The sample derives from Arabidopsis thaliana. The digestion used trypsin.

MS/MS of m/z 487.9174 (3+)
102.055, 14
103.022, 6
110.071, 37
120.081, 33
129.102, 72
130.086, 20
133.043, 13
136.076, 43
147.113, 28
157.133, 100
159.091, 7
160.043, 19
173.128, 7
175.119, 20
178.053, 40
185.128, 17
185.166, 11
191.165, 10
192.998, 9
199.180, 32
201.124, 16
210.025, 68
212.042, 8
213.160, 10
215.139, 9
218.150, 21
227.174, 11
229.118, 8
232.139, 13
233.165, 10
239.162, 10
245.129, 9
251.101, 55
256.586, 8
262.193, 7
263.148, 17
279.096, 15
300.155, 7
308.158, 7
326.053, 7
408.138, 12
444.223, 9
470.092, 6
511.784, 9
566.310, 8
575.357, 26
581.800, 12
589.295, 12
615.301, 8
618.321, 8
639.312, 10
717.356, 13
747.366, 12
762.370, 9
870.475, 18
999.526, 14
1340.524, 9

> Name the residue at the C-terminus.
Lysine, K.

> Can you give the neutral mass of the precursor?
Result 1460.730 Da; calc: (m/z − 1.00728) × 3.

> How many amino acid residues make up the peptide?
Residues: 13.

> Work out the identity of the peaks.
102.055 imm. E; 110.071 imm. H; 120.081 imm. F; 129.102 y1-H2O; 130.086 y1-NH3; 136.076 imm. Y; 147.113 y1; 157.133 a2; 185.128 b2; 201.124 y2-NH3; 218.150 y2; 300.155 b3; 408.138 int(DYE); 575.357 y5; 581.800 y10^2; 639.312 y11^2; 870.475 y8; 999.526 y9

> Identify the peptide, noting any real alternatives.
ALDYESAHPFIAK [99%]

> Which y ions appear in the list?
y1, y2, y5, y8, y9, y10 and y11.